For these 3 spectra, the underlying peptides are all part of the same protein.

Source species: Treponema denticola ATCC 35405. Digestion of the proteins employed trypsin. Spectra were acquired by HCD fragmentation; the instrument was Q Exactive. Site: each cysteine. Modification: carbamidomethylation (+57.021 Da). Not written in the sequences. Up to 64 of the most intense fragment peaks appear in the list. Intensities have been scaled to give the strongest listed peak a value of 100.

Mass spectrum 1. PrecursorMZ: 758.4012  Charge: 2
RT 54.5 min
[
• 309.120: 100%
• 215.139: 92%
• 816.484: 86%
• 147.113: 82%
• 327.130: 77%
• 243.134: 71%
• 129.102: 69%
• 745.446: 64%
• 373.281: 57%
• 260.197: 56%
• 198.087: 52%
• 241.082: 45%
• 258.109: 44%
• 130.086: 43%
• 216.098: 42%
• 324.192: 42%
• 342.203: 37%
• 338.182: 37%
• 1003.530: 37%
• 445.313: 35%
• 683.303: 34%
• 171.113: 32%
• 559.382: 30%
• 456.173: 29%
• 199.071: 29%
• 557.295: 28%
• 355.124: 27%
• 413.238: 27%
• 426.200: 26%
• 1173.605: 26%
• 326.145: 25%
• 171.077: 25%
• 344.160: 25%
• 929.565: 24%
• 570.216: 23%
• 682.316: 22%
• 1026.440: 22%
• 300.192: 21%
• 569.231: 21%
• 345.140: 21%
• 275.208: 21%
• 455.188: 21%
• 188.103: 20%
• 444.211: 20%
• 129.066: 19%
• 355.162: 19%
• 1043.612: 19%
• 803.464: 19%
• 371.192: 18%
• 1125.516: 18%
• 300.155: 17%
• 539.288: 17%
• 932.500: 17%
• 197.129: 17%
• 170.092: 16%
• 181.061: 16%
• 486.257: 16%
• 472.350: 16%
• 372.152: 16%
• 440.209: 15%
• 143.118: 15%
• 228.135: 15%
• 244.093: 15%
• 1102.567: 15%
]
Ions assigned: {"AG internal": 129.066, "y1-H2O": 129.102, "y1-NH3": 130.086, "y1": 147.113, "a2": 188.103, "b2-H2O": 198.087, "b2-NH3": 199.071, "b2": 216.098, "NI internal": 228.135, "EN internal": 244.093, "QE internal": 258.109, "y2": 260.197, "SVL internal": 300.192, "b3-H2O": 326.145, "b3-NH3": 327.130, "b3": 344.160, "SQE internal": 345.140, "IAGE internal": 371.192, "QEN internal": 372.152, "y3": 373.281, "b4-H2O": 455.188, "b4-NH3": 456.173, "y4": 472.350, "y5": 559.382, "b5-H2O": 569.231, "b5-NH3": 570.216, "b6-H2O": 682.316, "b6-NH3": 683.303, "y7": 745.446, "y8": 816.484, "y9": 929.565, "y10": 1043.612, "b11-H2O": 1125.516}
Likeliest peptide: QSQENIAGESVLIK [90%]
Likely also present: EIVAVAEATADGIKK, charge 2, m/z 757.93; its peaks: b2 243.134, y2 275.208, b3 342.203, b4 413.238, y4 445.313, y8 803.464, y9 932.500

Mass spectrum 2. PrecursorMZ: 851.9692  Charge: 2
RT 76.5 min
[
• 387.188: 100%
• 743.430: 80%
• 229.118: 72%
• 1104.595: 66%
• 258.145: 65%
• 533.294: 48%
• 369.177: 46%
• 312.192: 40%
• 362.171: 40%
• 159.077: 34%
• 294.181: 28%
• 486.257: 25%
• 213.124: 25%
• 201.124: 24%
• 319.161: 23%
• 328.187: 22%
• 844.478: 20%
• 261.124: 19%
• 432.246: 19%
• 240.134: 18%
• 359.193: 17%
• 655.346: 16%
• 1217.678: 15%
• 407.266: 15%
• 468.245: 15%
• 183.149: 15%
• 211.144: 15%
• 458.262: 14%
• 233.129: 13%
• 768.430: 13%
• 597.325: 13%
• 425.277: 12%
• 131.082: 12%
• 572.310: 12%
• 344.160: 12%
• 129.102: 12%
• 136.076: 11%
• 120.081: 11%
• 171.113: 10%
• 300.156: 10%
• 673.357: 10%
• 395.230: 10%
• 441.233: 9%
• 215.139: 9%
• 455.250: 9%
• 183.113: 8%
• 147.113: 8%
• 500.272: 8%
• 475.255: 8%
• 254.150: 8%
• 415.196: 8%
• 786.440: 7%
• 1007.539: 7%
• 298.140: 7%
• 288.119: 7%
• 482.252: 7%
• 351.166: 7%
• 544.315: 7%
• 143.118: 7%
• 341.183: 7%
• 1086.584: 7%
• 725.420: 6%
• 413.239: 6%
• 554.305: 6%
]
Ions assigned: {"y1-H2O": 129.102, "a2": 131.082, "Y immonium": 136.076, "AV-CO internal": 143.118, "y1": 147.113, "b2": 159.077, "AV internal": 171.113, "LP-CO internal": 183.149, "VE-CO internal": 201.124, "LP internal": 211.144, "IT internal": 215.139, "VE internal": 229.118, "PY-CO internal": 233.129, "b3-H2O": 240.134, "b3": 258.145, "PY internal": 261.124, "TPI-H2O internal": 294.181, "AVE internal": 300.156, "TPI internal": 312.192, "y3": 319.161, "VEV internal": 328.187, "PYT-H2O internal": 344.160, "a4": 359.193, "PYT internal": 362.171, "b4-H2O": 369.177, "b4": 387.188, "TPIT internal": 413.239, "PITI internal": 425.277, "y4": 432.246, "a5": 458.262, "b5-H2O": 468.245, "LPYT internal": 475.255, "b5": 486.257, "y5": 533.294, "PYTPI internal": 572.310, "PITIGD internal": 597.325, "PYTPIT internal": 673.357, "y7-H2O": 725.420, "y7": 743.430, "y8": 844.478, "y9": 1007.539, "y10-H2O": 1086.584, "y10": 1104.595, "y11": 1217.678}
Likeliest peptide: SAVEVLPYTPITIGDK [99%]

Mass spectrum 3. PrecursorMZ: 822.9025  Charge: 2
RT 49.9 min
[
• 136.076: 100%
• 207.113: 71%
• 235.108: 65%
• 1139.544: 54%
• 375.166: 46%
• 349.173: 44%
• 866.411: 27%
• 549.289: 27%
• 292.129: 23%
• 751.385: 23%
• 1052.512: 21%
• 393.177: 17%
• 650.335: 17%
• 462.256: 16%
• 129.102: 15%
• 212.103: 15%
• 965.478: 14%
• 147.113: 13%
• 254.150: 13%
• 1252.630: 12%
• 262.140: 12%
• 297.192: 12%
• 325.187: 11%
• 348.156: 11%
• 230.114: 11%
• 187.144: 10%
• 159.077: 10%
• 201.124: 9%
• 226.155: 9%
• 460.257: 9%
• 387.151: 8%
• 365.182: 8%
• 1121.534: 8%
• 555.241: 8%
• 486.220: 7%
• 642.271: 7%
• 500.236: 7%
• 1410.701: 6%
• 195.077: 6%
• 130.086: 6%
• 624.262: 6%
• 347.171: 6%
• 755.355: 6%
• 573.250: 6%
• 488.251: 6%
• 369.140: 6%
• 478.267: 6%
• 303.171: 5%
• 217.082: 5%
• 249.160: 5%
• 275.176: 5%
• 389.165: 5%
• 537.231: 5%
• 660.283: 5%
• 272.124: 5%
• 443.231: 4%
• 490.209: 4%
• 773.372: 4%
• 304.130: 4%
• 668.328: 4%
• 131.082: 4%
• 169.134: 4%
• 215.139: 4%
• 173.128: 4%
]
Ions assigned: {"y1-H2O": 129.102, "y1-NH3": 130.086, "GT-CO internal": 131.082, "Y immonium": 136.076, "y1": 147.113, "GT internal": 159.077, "IS-CO internal": 173.128, "TI-CO internal": 187.144, "IS internal": 201.124, "a2": 207.113, "AGT-H2O internal": 212.103, "TI internal": 215.139, "DT internal": 217.082, "AGT internal": 230.114, "b2": 235.108, "y2": 262.140, "b3": 292.129, "y3": 349.173, "a4": 365.182, "b4-H2O": 375.166, "SSVD internal": 389.165, "b4": 393.177, "y4": 462.256, "b5-H2O": 488.251, "y5": 549.289, "y6": 650.335, "y7": 751.385, "y8": 866.411, "y9": 965.478, "y10": 1052.512, "y11-H2O": 1121.534, "y11": 1139.544, "y12": 1252.630, "y14": 1410.701}
Likeliest peptide: YAGTISSVDTTSISDK [99%]

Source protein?
Antigen, putative (TDE_2699, Q73J77).

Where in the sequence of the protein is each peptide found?
YAGTISSVDTTSISDK (190-205), QSQENIAGESVLIK (467-480), SAVEVLPYTPITIGDK (510-525).

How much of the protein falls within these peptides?
Residue count: 46 covered of 555 total (8%).